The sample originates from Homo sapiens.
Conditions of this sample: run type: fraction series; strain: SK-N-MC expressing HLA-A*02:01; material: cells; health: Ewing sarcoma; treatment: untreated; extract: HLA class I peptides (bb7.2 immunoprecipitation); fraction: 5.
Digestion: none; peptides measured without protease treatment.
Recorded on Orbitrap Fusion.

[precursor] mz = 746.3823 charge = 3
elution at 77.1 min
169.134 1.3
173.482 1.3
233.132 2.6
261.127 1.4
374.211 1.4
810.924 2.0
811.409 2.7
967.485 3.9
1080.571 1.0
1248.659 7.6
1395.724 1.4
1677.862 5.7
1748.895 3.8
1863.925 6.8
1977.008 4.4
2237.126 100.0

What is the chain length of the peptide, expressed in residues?
A total of 21 residues.

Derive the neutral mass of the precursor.
That works out to 2236.125 Da: (m/z − 1.00728) × 3.

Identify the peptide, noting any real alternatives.
M(ox)LLDAGPQFPAIGVGSFARHH
Probability: 0.99
Not ruled out: nothing close

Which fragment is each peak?
967.485 y9 | 1080.571 y10 +I | 1248.659 y12 +PA | 1395.724 y13 +F | 810.924 y15^2 +PQ | 1677.862 y16 +G | 1748.895 y17 +A | 1863.925 y18 +D | 1977.008 y19 +L | 261.127 b2 +M(ox)L | 374.211 b3 +L | 233.132 a2 | 2237.126 precursor

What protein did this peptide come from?
Zinc finger protein ZIC 2 (ZIC2, O95409), residues 1 to 21.